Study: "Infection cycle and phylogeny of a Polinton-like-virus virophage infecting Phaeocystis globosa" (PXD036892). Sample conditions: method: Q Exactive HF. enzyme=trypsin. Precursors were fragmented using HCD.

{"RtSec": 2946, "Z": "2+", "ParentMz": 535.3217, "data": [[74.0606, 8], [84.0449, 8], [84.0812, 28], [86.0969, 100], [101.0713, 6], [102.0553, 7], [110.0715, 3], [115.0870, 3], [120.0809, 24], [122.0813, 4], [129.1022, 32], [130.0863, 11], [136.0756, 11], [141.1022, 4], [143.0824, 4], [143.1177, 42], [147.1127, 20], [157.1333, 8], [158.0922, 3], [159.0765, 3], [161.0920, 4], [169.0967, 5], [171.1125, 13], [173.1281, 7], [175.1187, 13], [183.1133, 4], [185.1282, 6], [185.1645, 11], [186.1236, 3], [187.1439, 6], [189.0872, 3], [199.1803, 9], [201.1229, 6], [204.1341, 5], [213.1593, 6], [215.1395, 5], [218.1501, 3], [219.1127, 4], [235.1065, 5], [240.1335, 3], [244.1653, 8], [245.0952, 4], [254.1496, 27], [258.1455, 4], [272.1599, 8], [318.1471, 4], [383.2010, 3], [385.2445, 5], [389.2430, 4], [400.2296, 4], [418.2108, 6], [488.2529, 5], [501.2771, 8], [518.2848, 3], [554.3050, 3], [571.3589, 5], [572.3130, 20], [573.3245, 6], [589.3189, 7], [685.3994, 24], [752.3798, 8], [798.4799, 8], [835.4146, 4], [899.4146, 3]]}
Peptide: GTIIIATPQR
Chance of being right: 0.99
Molecular formula: C47H84N14O14; Matched intensity: 41%; Bonds covered: 7 of 9; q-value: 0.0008
Ions assigned:
* 74.0606 = immonium T
* 84.0449 = immonium Q-NH3
* 86.0969 = immonium L/I
* 101.0713 = immonium Q
* 158.0922 = y1-NH3
* 159.0765 = b2
* 175.1187 = y1
* 244.1653 = a3
* 254.1496 = b3-H2O
* 272.1599 = b3
* 383.2010 = y3-NH3
* 385.2445 = b4
* 400.2296 = y3
* 501.2771 = y4
* 554.3050 = y5-H2O
* 572.3130 = y5
* 685.3994 = y6
* 798.4799 = y7